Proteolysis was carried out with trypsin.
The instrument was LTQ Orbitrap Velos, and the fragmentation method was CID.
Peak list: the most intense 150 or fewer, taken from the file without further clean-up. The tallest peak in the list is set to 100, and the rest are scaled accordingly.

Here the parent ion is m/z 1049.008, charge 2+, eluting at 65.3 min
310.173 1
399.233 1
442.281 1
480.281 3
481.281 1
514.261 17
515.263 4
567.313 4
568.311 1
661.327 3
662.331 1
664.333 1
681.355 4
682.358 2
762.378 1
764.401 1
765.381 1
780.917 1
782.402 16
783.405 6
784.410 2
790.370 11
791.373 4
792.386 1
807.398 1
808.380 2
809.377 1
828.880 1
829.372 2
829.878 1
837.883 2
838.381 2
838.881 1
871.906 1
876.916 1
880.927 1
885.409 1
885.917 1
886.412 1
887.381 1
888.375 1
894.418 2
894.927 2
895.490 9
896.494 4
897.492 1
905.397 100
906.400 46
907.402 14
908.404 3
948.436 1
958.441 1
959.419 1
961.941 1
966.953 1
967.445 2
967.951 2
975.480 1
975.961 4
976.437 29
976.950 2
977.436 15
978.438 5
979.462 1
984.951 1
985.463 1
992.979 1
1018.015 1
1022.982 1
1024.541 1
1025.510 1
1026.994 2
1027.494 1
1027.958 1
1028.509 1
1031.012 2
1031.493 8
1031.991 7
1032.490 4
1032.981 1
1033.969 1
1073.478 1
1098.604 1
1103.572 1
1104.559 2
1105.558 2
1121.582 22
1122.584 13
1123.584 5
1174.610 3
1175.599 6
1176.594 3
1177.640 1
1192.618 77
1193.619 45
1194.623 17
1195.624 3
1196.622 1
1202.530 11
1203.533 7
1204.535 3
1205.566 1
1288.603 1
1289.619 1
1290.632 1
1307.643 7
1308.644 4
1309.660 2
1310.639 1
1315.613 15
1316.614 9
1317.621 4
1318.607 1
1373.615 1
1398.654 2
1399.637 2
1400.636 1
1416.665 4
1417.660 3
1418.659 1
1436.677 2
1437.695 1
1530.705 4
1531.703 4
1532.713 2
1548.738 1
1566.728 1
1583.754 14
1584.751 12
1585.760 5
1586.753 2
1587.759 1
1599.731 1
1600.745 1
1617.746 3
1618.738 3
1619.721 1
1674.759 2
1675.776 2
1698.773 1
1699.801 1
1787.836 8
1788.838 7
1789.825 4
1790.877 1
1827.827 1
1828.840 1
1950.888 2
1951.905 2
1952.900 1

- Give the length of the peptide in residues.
  18 amino acid residues.

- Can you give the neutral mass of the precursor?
  (m/z − 1.00728) × 2 = 2096.001 Da.

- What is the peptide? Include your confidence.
  LREDFEDAPEITNSGLYK (confidence 0.99)

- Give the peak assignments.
  y2 310.173, b3 399.233, y4 480.281, y4 iso1 481.281, b4 514.261, b4 iso1 515.263, y5 567.313, b5 661.327, b5 iso1 662.331, y6-NH3 664.333, y6 681.355, y6 iso1 682.358, a6 762.378, y7-NH3 765.381, y7 782.402, y7 iso1 783.405, y7 iso2 784.410, b6 790.370, b6 iso1 791.373, y14++ 792.386, b15-H2O++ 828.880, b15-NH3++ 829.372, b15-NH3++ iso1 829.878, b15++ 837.883, b15++ iso1 838.381, b15++ iso2 838.881, b7-H2O 887.381, b16++ 894.418, b16++ iso1 894.927, y8 895.490, y8 iso1 896.494, y8 iso2 897.492, b7 905.397, b7 iso1 906.400, b7 iso2 907.402, b7 iso3 908.404, a8 948.436, b17-H2O++ 966.953, b17-NH3++ 967.445, b17-NH3++ iso1 967.951, b17++ 975.961, b8 976.437, b8 iso1 977.436, b8 iso2 978.438, b9 1073.478, y10-H2O 1103.572, y10-NH3 1104.559, y10-NH3 iso1 1105.558, y10 1121.582, y10 iso1 1122.584, y10 iso2 1123.584, y11-H2O 1174.610, y11-NH3 1175.599, y11-NH3 iso1 1176.594, y11 1192.618, y11 iso1 1193.619, y11 iso2 1194.623, y11 iso3 1195.624, b10 1202.530, b10 iso1 1203.533, b10 iso2 1204.535, y12 1307.643, y12 iso1 1308.644, b11 1315.613, b11 iso1 1316.614, b11 iso2 1317.621, b12-H2O 1398.654, b12-NH3 1399.637, b12-NH3 iso1 1400.636, b12 1416.665, b12 iso1 1417.660, b12 iso2 1418.659, y13 1436.677, b13 1530.705, b13 iso1 1531.703, b13 iso2 1532.713, y14-NH3 1566.728, y14 1583.754, y14 iso1 1584.751, y14 iso2 1585.760, y14 iso3 1586.753, b14-H2O 1599.731, b14-H2O iso1 1600.745, b14 1617.746, b14 iso1 1618.738, b15 1674.759, b15 iso1 1675.776, y15 1698.773, b16 1787.836, b16 iso1 1788.838, y16 1827.827, y16 iso1 1828.840, b17 1950.888, b17 iso1 1951.905, b17 iso2 1952.900